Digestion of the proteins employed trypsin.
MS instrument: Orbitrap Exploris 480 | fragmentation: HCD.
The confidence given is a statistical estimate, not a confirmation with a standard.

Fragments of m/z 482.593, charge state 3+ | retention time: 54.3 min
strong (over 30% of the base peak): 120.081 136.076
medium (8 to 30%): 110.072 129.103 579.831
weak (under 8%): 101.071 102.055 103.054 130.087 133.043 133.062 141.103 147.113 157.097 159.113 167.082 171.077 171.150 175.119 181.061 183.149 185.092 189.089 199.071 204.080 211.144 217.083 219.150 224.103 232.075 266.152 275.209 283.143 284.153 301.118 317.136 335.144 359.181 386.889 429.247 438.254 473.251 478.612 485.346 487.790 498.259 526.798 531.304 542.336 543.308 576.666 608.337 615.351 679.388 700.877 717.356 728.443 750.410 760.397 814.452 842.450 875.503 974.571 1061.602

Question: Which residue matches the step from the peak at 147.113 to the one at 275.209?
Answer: Observed difference: 128.096. Matching residue: lysine (K). Residue mass: 128.095.

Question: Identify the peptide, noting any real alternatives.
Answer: {"ESAPSVFENPIKK": 0.99}

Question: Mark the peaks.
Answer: a1 = 102.055 | immonium F = 120.081 | y1-H2O = 129.103 | y1-NH3 = 130.087 | y1 = 147.113 | PS-CO internal = 157.097 | PS-H2O internal = 167.082 | PI-CO internal = 183.149 | PS internal = 185.092 | a2 = 189.089 | b2-H2O = 199.071 | PI internal = 211.144 | b2 = 217.083 | y2 = 275.209 | y10(3+) = 386.889 | y7-H2O(2+) = 429.247 | y7(2+) = 438.254 | y4 = 485.346 | y8(2+) = 487.790 | y9(2+) = 531.304 | y10(2+) = 579.831 | y11(2+) = 615.351 | y7 = 875.503 | y8 = 974.571 | y9 = 1061.602